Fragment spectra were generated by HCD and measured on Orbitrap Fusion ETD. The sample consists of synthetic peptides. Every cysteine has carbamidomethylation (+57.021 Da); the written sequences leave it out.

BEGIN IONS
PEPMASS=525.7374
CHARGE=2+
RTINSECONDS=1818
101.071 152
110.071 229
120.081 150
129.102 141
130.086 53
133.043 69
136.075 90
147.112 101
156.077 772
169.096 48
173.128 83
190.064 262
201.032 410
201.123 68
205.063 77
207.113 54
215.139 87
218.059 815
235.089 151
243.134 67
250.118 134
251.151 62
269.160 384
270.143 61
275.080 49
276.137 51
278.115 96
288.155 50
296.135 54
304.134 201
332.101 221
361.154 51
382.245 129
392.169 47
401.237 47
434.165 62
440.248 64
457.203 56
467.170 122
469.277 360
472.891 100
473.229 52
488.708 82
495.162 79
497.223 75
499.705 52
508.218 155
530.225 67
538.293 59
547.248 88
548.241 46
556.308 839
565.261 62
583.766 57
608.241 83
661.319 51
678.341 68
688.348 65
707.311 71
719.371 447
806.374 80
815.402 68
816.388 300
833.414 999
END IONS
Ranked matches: {"GCNYSSLLH": "confident"}
Modifications: only the fixed ones; Formula: C44H67N13O15S; Mass error: +0.2 ppm; Bond coverage: 8 of 8; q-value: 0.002; Specificity: one end was not made by the enzyme
Peak labels: H immonium at 110.071; C(cam) immonium at 133.043; Y immonium at 136.075; y1 at 156.077; internal-SL-CO at 173.128; a2 at 190.064; internal-SL at 201.123; b2 at 218.059; internal-NY-CO at 250.118; y2-H2O at 251.151; y2 at 269.160; internal-SSL-H2O at 270.143; internal-CN at 275.080; internal-NY at 278.115; internal-SSL at 288.155; b3 at 332.101; y3 at 382.245; internal-SSLL at 401.237; a4 at 467.170; y4 at 469.277; y8-NH3++ at 488.708; b4 at 495.162; y8++ at 497.223; y5-H2O at 538.293; y5 at 556.308; y6 at 719.371; y7-H2O at 815.402; y7-NH3 at 816.388; y7 at 833.414